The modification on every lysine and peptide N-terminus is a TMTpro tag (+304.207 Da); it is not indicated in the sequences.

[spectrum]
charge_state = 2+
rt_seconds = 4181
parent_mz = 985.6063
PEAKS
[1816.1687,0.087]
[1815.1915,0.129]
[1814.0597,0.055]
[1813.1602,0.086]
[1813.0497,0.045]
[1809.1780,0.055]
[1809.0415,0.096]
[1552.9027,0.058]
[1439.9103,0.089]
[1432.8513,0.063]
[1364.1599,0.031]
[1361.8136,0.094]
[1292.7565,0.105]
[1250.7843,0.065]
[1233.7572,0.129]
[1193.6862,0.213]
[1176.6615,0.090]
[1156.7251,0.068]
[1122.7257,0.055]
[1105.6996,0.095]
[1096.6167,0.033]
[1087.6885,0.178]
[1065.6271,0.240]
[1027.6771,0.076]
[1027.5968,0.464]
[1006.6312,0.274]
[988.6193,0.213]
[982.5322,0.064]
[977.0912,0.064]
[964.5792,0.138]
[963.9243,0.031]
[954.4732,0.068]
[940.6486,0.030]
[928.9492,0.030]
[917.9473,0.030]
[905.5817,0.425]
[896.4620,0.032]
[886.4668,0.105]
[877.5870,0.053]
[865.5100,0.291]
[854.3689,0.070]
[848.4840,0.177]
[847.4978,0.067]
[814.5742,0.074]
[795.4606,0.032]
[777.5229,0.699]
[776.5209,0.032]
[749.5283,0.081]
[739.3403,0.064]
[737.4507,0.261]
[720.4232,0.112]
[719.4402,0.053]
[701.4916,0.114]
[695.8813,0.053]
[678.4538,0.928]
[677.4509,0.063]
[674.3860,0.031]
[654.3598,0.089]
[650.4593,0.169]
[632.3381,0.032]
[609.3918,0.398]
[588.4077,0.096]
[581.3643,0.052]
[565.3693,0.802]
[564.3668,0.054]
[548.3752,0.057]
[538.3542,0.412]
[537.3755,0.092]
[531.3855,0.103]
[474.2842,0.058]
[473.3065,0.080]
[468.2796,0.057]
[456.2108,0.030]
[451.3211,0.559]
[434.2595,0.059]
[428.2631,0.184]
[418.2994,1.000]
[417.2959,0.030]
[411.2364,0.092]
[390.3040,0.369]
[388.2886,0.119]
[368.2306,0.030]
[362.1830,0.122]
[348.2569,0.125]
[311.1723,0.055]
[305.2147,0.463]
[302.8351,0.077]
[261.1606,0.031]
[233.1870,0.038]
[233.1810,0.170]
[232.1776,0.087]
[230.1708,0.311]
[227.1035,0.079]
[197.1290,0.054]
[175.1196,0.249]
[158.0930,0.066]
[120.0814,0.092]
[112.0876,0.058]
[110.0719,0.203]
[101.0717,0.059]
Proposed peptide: LFLVQTVQQASK (firm, 99%)
Modified residues: only the fixed ones; Protein's organism: Mus musculus; Neutral mass: 1969.198 Da
Peak annotations:
m/z 418.2994: b1+
m/z 678.4538: b3+
m/z 565.3693: b2+
m/z 777.5229: b4+
m/z 451.3211: y1+
m/z 305.2147: whole tag
m/z 905.5817: b5+
m/z 538.3542: y2+
m/z 609.3918: y3+
m/z 390.3040: a1+
m/z 865.5100: y5+
m/z 1006.6312: b6+
m/z 737.4507: y4+
m/z 1065.6271: y7+
m/z 1193.6862: y8+
m/z 988.6193: b6-H2O+
m/z 1087.6885: b7-H2O+
m/z 848.4840: y5-NH3+
m/z 650.4593: a3+
m/z 964.5792: y6+
m/z 1233.7572: b8+
m/z 720.4232: y4-NH3+
m/z 1292.7565: y9+
m/z 1105.6996: b7+
m/z 1361.8136: b9+
m/z 537.3755: a2+
m/z 120.0814: imm. F
m/z 1176.6615: y8-NH3+
m/z 749.5283: a4+
m/z 847.4978: y5-H2O+
m/z 977.0912: precursor-NH3++
m/z 1432.8513: b10+
m/z 101.0717: imm. Q
m/z 474.2842: y6-NH3++
m/z 1552.9027: y11+
m/z 877.5870: a5+
m/z 719.4402: y4-H2O+
m/z 261.1606: int(FL)

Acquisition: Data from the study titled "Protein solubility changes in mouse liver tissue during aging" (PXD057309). The sample was prepared from Mus musculus. Experimental condition: run type: fraction series; material: liver; fraction: 22. Proteolytic enzyme: trypsin. Recorded with HCD fragmentation (instrument: Orbitrap Exploris 480).